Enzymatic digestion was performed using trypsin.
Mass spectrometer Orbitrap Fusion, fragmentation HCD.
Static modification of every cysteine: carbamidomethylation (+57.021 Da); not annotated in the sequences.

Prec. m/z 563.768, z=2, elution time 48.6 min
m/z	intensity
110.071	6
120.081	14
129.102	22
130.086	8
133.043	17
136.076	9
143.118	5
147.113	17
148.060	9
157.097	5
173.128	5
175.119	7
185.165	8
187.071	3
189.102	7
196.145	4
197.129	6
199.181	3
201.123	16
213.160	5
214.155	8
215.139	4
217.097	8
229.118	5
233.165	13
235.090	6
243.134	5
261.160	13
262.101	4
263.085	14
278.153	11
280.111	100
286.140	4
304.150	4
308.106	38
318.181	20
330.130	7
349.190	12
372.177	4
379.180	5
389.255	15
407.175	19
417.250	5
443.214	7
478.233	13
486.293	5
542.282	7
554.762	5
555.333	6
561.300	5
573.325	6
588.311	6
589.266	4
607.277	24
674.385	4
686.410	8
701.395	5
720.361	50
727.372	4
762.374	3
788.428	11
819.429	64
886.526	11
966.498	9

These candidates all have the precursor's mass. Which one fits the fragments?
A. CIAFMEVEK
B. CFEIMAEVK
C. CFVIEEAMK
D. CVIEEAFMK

C: CFVIEEAMK.

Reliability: 99%
Matched peaks:
* 147.11 = y1
* 278.15 = y2
* 349.19 = y3
* 478.23 = y4
* 607.28 = y5
* 720.36 = y6
* 819.43 = y7
* 966.50 = y8
* 308.11 = b2
* 407.18 = b3
* 129.10 = y1-H2O
* 130.09 = y1-NH3
* 589.27 = y5-H2O
* 133.04 = a1
* 280.11 = a2
* 379.18 = a3
* 554.76 = precursor-H2O^2
* 185.17 = int(VI-CO)
* 213.16 = int(VI)
* 215.14 = int(IE-CO)
* 243.13 = int(IE)
* 330.13 = int(EEA)
* 372.18 = int(IEE)
* 443.21 = int(IEEA)
* 120.08 = imm(F)